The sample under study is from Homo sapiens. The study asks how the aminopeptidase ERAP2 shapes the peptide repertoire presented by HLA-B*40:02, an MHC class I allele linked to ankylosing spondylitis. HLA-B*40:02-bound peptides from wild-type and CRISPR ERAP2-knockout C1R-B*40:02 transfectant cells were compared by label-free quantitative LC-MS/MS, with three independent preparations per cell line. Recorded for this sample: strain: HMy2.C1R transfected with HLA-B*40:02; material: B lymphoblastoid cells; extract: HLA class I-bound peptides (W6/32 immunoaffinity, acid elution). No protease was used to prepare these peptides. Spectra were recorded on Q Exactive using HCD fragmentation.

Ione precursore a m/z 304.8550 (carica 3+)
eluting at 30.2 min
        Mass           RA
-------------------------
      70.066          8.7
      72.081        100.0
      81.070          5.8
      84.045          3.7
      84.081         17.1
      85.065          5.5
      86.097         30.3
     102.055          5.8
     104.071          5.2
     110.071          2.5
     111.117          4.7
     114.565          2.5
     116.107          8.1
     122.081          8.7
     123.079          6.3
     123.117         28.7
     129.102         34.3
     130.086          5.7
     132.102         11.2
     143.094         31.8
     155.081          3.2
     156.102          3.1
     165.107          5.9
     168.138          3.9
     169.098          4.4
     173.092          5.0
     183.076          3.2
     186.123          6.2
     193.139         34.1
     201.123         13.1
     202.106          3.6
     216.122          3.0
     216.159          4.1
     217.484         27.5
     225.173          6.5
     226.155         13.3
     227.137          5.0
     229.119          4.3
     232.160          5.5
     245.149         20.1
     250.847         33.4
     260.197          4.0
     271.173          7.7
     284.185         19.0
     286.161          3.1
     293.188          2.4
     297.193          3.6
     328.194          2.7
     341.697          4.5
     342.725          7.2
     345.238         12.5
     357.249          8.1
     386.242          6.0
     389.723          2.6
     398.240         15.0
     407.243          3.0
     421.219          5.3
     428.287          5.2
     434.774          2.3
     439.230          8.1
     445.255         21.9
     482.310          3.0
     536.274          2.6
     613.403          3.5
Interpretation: VEAGKAPKL [secure]
Calculated monoisotopic mass: 911.5440 Da
Mass error: -0.9 ppm
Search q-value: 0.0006
Precursor neutral mass: 911.543 Da
Residues whose order the peaks leave open: G4-K5
Annotation:
| m/z | ion |
|---|---|
| 72.081 | immonium V |
| 86.097 | immonium L/I |
| 84.081 | immonium K-NH3 |
| 398.240 | y8-H2O^2+ |
| 201.123 | a2 |
| 132.102 | y1 |
| 70.066 | immonium P |
| 357.249 | y3 |
| 342.725 | y7^2+ |
| 102.055 | immonium E |
| 428.287 | y4 |
| 229.119 | b2 |
| 260.197 | y2 |
| 84.045 | immonium E-H2O |
| 297.193 | int KAP |
| 613.403 | y6 |
| 407.243 | y8^2+ |